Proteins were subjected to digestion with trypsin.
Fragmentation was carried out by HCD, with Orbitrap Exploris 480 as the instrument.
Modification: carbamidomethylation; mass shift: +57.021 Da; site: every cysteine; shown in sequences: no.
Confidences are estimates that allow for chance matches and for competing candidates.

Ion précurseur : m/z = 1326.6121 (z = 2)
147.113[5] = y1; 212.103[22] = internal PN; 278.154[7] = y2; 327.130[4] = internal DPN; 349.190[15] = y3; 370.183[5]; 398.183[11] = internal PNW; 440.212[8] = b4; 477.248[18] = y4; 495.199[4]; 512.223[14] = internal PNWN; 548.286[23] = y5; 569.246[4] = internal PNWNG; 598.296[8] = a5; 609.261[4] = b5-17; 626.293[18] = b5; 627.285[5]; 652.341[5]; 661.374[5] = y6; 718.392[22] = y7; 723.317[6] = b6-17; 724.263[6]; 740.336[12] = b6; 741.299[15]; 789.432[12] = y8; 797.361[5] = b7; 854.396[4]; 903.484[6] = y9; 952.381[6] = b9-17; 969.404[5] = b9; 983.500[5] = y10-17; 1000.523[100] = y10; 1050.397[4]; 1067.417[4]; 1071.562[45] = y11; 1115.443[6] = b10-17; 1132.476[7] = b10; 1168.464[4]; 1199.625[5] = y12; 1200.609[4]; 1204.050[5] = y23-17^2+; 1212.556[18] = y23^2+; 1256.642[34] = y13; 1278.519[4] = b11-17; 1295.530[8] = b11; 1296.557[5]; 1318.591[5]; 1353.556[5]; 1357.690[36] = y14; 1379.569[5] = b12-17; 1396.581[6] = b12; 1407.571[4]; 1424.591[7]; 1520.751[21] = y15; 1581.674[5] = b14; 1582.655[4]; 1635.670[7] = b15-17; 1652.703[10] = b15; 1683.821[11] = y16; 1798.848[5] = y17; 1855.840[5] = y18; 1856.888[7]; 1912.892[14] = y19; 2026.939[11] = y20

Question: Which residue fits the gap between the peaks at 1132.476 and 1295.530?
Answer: The gap is 163.054, which matches tyrosine (Y), residue mass 163.063.

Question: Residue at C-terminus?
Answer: The residue is lysine (K).

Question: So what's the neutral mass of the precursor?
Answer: Computed: 2651.210 Da. Method: (m/z − 1.00728) × 2.

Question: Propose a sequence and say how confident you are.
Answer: {"LDPNWNGGDYYTGQAPNAGLAQAMK": 0.99}

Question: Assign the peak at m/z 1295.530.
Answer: You are looking at b11 at m/z 1295.530, which corresponds to the first 11 residues (LDPNWNGGDYY), charge 1+.

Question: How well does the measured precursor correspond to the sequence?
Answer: Error +0.8 ppm vs. calculated m/z 1326.6110.

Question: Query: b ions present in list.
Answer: b4, b5, b6, b7, b9, b10, b11, b12, b14 and b15.

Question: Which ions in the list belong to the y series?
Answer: y1, y2, y3, y4, y5, y6, y7, y8, y9, y10, y11, y12, y13, y14, y15, y16, y17, y18, y19, y20 and y23.